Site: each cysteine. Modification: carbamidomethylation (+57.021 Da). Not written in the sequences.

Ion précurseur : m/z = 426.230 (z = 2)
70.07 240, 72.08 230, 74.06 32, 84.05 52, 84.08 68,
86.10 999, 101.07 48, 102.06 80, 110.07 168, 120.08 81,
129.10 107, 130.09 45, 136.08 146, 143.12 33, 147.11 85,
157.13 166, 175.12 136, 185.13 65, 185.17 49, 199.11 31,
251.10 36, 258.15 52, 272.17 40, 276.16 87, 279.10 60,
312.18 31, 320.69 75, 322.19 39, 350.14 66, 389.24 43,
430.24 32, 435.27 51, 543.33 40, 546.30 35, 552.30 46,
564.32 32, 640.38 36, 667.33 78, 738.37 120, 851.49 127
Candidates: {"LADYLEK": "99%"}
Theoretical neutral mass: 850.4436 Da | Explained intensity: 60% | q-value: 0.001 | Protein: TQXA domain-containing protein (SRIMR7_26685, A0ABY3Z6I0) | Precursor neutral mass: 850.445 Da | Order not fixed by the main ion series: none
Peak assignments: 147.11 y1, 276.16 y2, 389.24 y3, 552.30 y4, 667.33 y5, 738.37 y6, 185.13 b2, 129.10 y1-H2O, 130.09 y1-NH3, 258.15 y2-H2O, 157.13 a2, 251.10 int. DY-CO, 279.10 int. DY, 350.14 int. ADY, 84.05 immonium E-H2O, 84.08 immonium K-NH3, 86.10 immonium L/I, 102.06 immonium E, 136.08 immonium Y

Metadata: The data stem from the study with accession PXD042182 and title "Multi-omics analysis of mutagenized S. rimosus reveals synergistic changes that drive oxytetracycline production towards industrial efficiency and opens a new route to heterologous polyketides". Species sampled: Streptomyces rimosus subsp. rimosus. Sample conditions: material: cells. The protein sample was treated with trypsin for digestion. Spectra from Q Exactive HF. Fragment m/z values are singly charged equivalents where a charge could be assigned, and as recorded otherwise.